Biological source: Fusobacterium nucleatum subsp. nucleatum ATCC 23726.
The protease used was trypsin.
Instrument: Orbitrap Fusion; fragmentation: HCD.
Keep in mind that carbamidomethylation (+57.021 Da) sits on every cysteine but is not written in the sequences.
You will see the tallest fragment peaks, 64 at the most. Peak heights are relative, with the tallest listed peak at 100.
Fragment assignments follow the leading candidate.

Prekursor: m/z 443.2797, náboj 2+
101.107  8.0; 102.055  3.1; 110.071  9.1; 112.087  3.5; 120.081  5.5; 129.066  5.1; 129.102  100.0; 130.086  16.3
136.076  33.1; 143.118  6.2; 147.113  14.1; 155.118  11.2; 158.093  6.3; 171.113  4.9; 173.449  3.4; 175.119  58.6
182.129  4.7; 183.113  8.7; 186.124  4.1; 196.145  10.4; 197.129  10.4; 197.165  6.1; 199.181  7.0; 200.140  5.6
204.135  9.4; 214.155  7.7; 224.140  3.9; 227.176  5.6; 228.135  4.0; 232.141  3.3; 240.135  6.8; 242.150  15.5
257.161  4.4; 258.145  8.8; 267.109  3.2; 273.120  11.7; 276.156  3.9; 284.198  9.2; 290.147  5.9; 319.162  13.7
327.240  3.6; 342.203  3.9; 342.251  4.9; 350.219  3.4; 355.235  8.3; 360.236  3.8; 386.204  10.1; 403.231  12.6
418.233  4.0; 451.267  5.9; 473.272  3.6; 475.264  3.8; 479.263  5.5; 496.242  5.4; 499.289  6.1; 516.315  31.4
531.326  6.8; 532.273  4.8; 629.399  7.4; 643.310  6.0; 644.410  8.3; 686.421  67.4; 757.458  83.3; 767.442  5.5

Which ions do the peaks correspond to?
175.119 is y1, 290.147 is y2, 403.231 is y3, 516.315 is y4, 629.399 is y5, 686.421 is y6, 757.458 is y7, 200.140 is b2, 257.161 is b3, 158.093 is y1-NH3, 273.120 is y2-NH3, 386.204 is y3-NH3, 499.289 is y4-NH3, 182.129 is b2-H2O, 183.113 is b2-NH3, 240.135 is b3-NH3, 101.107 is a1, 129.066 is int. AG, 143.118 is int. GI-CO, 171.113 is int. GI, 199.181 is int. IL-CO, 227.176 is int. IL, 284.198 is int. GIL, 342.203 is int. LLD, 112.087 is immonium R-NH3

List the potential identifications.
KAGILLDR
How sure: confident
Further peaks fit a co-eluting peptide: QIINVDGK, charge 2, m/z 443.75; its peaks: 147.113 is y1, 204.135 is y2, 242.150 is b2, 319.162 is y3, 355.235 is b3, 418.233 is y4, 532.273 is y5